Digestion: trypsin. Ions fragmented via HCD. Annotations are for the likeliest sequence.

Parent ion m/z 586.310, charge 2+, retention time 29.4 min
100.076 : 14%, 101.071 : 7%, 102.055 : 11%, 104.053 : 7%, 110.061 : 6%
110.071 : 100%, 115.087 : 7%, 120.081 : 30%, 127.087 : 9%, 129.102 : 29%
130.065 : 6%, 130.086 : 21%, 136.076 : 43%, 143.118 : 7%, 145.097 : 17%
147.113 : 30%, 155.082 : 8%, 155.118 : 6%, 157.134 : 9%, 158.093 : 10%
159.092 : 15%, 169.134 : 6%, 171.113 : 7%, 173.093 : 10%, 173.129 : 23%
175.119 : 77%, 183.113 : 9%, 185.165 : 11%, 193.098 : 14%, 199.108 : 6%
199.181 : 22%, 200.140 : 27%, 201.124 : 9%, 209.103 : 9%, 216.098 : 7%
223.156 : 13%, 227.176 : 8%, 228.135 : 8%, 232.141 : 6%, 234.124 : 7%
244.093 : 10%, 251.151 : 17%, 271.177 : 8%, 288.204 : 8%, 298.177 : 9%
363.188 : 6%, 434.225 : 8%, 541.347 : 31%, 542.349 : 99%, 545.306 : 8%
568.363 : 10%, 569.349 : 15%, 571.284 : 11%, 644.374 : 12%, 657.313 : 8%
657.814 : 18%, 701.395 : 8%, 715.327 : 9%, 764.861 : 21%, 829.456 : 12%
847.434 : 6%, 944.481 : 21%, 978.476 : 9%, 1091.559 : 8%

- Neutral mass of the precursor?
  (m/z − 1.00728) × 2 = 1170.605 Da.

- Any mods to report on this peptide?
  No reportable modification.

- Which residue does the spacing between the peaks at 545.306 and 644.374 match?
  They sit 99.068 apart, and that matches valine (V) (residue mass 99.068).

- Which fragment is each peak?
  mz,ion
175.119,y1 +R
288.204,y2 +L
545.306,y4 +EQ
644.374,y5 +V
829.456,y7 +NA
944.481,y8 +D
228.135,b2 +NL
158.093,y1-NH3
271.177,y2-NH3
200.140,a2
101.071,immonium Q
102.055,immonium E

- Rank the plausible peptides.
  NLDNAVEQLR
Probability: 0.99